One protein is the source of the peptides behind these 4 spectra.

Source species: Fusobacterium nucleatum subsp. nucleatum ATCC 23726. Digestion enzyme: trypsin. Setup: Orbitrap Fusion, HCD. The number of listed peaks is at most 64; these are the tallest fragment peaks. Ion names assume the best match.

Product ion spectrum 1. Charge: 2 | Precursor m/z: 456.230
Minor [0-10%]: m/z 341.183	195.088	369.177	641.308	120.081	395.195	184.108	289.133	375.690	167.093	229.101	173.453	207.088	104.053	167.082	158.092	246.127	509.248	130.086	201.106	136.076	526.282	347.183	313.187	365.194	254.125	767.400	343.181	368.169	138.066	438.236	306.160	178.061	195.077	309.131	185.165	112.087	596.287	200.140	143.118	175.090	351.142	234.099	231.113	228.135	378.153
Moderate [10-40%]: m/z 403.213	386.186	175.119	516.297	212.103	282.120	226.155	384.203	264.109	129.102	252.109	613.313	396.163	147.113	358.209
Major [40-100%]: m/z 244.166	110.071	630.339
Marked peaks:
175.119  y1 +R
306.160  y2 +M
403.213  y3 +P
516.297  y4 +L
630.339  y5 +N
767.400  y6 +H
384.203  y6++
282.120  b3 +SGH
396.163  b4 +N
509.248  b5 +L
369.177  b7++ +PM
158.092  y1-NH3
289.133  y2-NH3
386.186  y3-NH3
613.313  y5-NH3
375.690  y6-NH3++
264.109  b3-H2O
378.153  b4-H2O
254.125  a3
368.169  a4
167.093  GH-CO internal
195.088  GH internal
200.140  NL-CO internal
201.106  PM-CO internal
228.135  NL internal
229.101  PM internal
252.109  HN internal
309.131  GHN internal
365.194  HNL internal
104.053  immonium M
110.071  immonium H
112.087  immonium R-NH3
Rank 1: SGHNLPMR (0.99)

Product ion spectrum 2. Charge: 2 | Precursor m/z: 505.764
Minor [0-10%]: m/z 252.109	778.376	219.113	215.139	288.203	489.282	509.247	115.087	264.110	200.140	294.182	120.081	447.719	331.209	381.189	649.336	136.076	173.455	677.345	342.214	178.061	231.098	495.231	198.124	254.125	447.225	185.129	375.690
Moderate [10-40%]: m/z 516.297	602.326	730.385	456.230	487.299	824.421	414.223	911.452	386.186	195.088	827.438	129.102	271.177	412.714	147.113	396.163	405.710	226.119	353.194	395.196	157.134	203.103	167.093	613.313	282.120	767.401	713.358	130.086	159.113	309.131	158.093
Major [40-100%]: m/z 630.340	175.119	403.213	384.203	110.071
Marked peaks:
175.119  y1 +R
403.213  y3 +PM
516.297  y4 +L
630.340  y5 +N
767.401  y6 +H
384.203  y6++
824.421  y7 +G
412.714  y7++
911.452  y8 +S
456.230  y8++
381.189  b4
495.231  b5 +N
158.093  y1-NH3
386.186  y3-NH3
613.313  y5-NH3
375.690  y6-NH3++
447.225  y8-H2O++
447.719  y8-NH3++
226.119  b3-H2O
159.113  a2
353.194  a4
167.093  GH-CO internal
195.088  GH internal
252.109  HN internal
264.110  SGH-H2O internal
282.120  SGH internal
309.131  GHN internal
396.163  SGHN internal
110.071  immonium H
Rank 1: VSGHNLPMR (0.99)

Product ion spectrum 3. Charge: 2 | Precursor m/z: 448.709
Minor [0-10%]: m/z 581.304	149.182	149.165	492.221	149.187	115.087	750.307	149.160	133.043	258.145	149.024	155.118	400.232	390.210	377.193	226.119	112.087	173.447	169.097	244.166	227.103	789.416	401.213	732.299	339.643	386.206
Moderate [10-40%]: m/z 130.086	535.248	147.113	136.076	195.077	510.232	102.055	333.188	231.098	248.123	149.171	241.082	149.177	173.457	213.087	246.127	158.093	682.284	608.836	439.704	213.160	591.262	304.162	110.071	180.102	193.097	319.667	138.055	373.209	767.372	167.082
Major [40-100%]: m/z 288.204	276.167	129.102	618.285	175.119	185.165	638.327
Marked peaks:
147.113  y1 +K
581.304  y4 +YRD
638.327  y5 +G
319.667  y5++
767.372  y6 +E
750.307  b6
129.102  y1-H2O
130.086  y1-NH3
400.232  y3-H2O
401.213  y3-NH3
241.082  b2-H2O
732.299  b6-H2O
102.055  a1
231.098  a2
439.704  precursor-H2O++
377.193  GYR internal
492.221  GYRD internal
112.087  immonium R-NH3
136.076  immonium Y
Rank 1: EEGYRDK (0.95)

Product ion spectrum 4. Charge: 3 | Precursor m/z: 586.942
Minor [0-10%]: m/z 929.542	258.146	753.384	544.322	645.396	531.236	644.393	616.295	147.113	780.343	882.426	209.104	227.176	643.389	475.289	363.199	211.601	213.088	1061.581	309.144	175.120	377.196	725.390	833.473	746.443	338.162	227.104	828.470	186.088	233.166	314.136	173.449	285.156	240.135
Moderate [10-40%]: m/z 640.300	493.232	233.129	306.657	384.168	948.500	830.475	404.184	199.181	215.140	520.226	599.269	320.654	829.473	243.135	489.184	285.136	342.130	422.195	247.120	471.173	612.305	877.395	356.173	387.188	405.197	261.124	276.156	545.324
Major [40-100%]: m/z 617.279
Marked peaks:
147.113  y1 +K
276.156  y2 +E
405.197  y3 +E
520.226  y4 +N(+0.98)
617.279  y5 +P
309.144  y5++
780.343  y6 +Y
877.395  y7 +P
285.136  b2 +HF
422.195  b3 +H
211.601  b3++
493.232  b4 +A
247.120  b4++
640.300  b5 +F
320.654  b5++
753.384  b6 +L
377.196  b6++
882.426  b7 +E
258.146  y2-H2O
387.188  y3-H2O
599.269  y5-H2O
404.184  b3-H2O
612.305  a5
725.390  a6
209.104  HA internal
213.088  PN(+0.98) internal
215.140  LE-CO internal
227.104  EP internal
233.129  PY-CO internal
243.135  LE internal
261.124  PY internal
342.130  PN(+0.98)E internal
356.173  FHA internal
471.173  PN(+0.98)EE internal
Rank 1: HFHAFLEPYPN(+0.98)EEK (0.99)

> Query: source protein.
Beta-eliminating lyase (tnaA, D5RF17).

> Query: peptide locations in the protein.
EEGYRDK (292-298), VSGHNLPMR (523-531), SGHNLPMR (524-531), HFHAFLEPYPNEEK (532-545).

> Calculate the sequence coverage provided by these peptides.
30 of 545 residues covered (6%).